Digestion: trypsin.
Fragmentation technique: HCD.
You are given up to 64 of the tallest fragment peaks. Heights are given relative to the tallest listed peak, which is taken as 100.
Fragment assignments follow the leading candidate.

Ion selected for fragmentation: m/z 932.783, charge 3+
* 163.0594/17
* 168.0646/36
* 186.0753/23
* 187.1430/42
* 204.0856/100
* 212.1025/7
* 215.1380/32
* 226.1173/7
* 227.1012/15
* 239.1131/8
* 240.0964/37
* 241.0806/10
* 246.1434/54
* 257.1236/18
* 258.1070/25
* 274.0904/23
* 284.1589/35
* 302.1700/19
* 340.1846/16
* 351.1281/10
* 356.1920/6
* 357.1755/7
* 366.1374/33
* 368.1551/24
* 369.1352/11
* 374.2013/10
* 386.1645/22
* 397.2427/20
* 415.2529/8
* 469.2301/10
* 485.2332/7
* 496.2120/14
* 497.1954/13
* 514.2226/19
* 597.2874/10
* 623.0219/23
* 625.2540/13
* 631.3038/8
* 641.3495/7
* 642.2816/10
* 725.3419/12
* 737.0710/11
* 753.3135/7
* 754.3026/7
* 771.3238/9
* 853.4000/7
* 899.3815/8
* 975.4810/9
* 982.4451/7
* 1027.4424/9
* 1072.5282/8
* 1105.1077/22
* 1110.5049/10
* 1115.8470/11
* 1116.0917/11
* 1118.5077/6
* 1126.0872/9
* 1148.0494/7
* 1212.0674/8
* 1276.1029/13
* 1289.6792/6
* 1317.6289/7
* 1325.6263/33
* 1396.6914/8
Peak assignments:
187.14	a2
215.14	b2
246.14	y2
284.16	b3-H2O
302.17	b3
340.18	int LPE
356.19	y3-H2O
357.18	y3-NH3
368.16	int EQQ-H2O
374.20	y3
386.16	int EQQ
397.24	b4-H2O
415.25	b4
469.23	int PELE
485.23	y4-H2O
514.22	int EQQQ
597.29	int PELEQ
631.30	y5
641.35	b6
725.34	int PELEQQ
1396.69	b12
Sequences that fit:
1. TLSLPELEQQQEQQQEQQQEQVQ [90%]
Modifications: none
Monoisotopic mass: 2795.3210 Da
Explained intensity: 36%
Cleavages seen: 8 of 22
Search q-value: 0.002
Cleavage: one end was not made by the enzyme
Stretches of unproven order: T1-L2, P5-E6, L7-E12, Q13-Q18, Q19-E20, V22-Q23